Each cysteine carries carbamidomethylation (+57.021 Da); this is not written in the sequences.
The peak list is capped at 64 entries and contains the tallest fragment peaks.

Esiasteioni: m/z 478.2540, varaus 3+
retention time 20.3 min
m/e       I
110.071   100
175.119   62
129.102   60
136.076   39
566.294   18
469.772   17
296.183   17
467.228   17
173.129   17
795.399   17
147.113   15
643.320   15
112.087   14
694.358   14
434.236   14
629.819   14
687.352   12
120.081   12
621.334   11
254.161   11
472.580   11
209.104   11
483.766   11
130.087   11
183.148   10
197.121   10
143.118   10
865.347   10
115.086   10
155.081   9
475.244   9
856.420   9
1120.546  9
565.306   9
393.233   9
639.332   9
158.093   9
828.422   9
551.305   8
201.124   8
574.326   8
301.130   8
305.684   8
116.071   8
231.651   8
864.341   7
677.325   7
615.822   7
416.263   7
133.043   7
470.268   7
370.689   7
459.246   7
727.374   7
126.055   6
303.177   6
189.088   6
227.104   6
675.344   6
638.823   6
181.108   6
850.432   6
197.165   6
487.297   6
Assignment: RRPPMTQVYER
Certainty: very strong
Mods: none
Monoisotopic mass: 1431.7405 Da
Error: -0.2 ppm
Explained intensity: 39%
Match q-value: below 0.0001
Taxon: Homo sapiens
Neutral mass: 1431.740 Da
Matched peaks: 112.087 imm(R-NH3), 136.076 imm(Y), 158.093 y1-NH3, 175.119 y1, 197.121 b3-NH3(2+), 254.161 b4(2+), 296.183 b2-NH3, 393.233 b3-NH3, 434.236 b7(2+), 467.228 y3, 472.580 precursor-NH3(3+), 483.766 b8(2+), 565.306 b9(2+), 566.294 y4, 621.334 b5-NH3, 629.819 b10(2+), 638.823 y10(2+), 677.325 y5-NH3, 694.358 y5, 795.399 y6, 850.432 b7-NH3, 1120.546 y9

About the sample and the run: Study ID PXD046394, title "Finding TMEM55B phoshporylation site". Derived from Homo sapiens. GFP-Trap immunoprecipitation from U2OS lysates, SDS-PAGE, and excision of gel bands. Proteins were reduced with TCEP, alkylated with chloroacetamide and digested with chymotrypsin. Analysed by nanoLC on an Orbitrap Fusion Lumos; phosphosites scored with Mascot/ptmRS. Conditions of this sample: strain: U2OS; material: cells; genotype: TMEM55B wild type-GFP expression (adenovirus); treatment: sodium arsenite; dose: 300 µM; time: 2 h; extract: GFP pull-down, gel band, chymotrypsin digest. The measurements used Orbitrap Fusion Lumos as the mass spectrometer and HCD for fragmentation.